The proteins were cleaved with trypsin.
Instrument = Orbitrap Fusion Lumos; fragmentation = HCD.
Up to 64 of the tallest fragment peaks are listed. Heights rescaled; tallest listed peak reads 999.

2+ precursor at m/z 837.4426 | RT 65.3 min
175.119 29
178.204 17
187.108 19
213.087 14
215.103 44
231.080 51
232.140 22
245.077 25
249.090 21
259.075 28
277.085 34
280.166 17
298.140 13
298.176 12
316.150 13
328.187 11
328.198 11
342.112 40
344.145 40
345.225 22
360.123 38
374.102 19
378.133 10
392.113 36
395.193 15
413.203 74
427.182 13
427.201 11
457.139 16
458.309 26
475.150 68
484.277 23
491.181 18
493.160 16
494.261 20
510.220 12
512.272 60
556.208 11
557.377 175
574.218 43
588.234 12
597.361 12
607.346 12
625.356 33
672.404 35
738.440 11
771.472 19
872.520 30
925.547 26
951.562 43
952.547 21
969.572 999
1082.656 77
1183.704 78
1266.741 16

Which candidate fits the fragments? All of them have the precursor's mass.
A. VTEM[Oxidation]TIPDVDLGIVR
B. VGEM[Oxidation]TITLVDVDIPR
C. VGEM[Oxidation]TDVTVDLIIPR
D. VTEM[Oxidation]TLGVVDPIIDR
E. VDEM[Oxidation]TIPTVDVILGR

VDEM[Oxidation]TIPTVDVILGR, option E.

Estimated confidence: confident, 99%
What each peak is: y1 +R 175.119; y2 +G 232.140; y3 +L 345.225; y4 +I 458.309; y5 +V 557.377; y6 +D 672.404; y7 +V 771.472; y8 +T 872.520; y9 +P 969.572; y10 +I 1082.656; y11 +T 1183.704; b2 +VD 215.103; b3 +E 344.145; b4 +M[Oxidation] 491.181; y3-NH3 328.198; y9-H2O 951.562; y9-NH3 952.547; y12-CH4SO 1266.741; b4-CH4SO 427.182; b5-H2O 574.218; a2 187.108; a3 316.150; M[Oxidation]T-H2O internal 231.080; DE internal 245.077; M[Oxidation]T internal 249.090; EM[Oxidation]-H2O internal 259.075; EM[Oxidation] internal 277.085; PTV-H2O internal 280.166; PTV internal 298.176; DVI internal 328.187; EM[Oxidation]T-H2O internal 360.123; DEM[Oxidation]-H2O internal 374.102; EM[Oxidation]T internal 378.133; DEM[Oxidation] internal 392.113; PTVD internal 413.203; DEM[Oxidation]T internal 493.160; PTVDV internal 512.272; PTVDVI internal 625.356